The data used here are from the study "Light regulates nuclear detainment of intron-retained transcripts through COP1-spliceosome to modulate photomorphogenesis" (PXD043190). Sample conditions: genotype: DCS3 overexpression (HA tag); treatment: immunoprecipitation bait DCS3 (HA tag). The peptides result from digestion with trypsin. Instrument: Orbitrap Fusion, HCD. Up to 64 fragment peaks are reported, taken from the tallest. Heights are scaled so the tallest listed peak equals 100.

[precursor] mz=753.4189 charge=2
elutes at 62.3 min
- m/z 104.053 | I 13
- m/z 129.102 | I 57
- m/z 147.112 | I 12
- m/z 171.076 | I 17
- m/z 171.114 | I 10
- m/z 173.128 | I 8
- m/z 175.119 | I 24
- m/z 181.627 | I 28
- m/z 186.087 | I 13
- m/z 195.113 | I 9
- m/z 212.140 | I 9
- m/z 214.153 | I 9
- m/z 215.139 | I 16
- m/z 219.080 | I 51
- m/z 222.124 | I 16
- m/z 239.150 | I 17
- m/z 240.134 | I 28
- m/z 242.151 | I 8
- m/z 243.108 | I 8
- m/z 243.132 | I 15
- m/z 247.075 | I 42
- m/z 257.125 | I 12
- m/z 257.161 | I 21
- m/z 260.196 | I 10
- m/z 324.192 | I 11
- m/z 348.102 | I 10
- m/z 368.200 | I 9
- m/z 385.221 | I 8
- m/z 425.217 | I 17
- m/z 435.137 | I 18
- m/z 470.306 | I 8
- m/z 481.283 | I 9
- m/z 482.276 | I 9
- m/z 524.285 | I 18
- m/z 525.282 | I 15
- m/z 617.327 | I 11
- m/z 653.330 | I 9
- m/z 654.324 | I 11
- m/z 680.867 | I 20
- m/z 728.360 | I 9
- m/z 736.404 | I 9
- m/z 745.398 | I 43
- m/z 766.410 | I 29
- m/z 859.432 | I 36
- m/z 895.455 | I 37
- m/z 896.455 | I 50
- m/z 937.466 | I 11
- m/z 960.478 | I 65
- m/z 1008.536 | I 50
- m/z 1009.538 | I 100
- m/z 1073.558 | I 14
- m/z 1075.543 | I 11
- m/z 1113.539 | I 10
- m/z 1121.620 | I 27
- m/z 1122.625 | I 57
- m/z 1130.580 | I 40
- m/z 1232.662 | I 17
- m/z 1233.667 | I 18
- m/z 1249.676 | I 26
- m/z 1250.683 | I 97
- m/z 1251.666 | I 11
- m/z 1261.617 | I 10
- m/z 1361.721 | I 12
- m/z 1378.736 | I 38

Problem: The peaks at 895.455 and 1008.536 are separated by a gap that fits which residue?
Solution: Measured gap 113.081 versus residue mass 113.084: a match to leucine or isoleucine (L/I).

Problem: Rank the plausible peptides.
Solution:
1. KQQILELEVYSR | high, 99%

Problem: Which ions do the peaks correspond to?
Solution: y(8) 1008.536, y(7) 895.455, y(6) 766.410, b(2)-17 240.134, y(9) 1121.620, y(10) 1249.676, y(1) 175.119, b(2) 257.161, y(11)-17^2 680.867, y(4) 524.285, y(10)-17 M+1 1233.667, b(2)-18 239.150, y(10)-17 1232.662, y(3) 425.217, y(5) 653.330, b(3)-17 368.200, b(4)-17 481.283, b(3) 385.221
Probable co-eluting peptide: DMMGLTNQNNELK, 2+, precursor 754.35. Ions: y(1) 147.112, b(2) 247.075, y(2) 260.196, b(4) 435.137, y(5) 617.327, y(7) 859.432, y(8) 960.478, y(9) 1073.558, y(10) 1130.580, y(11) 1261.617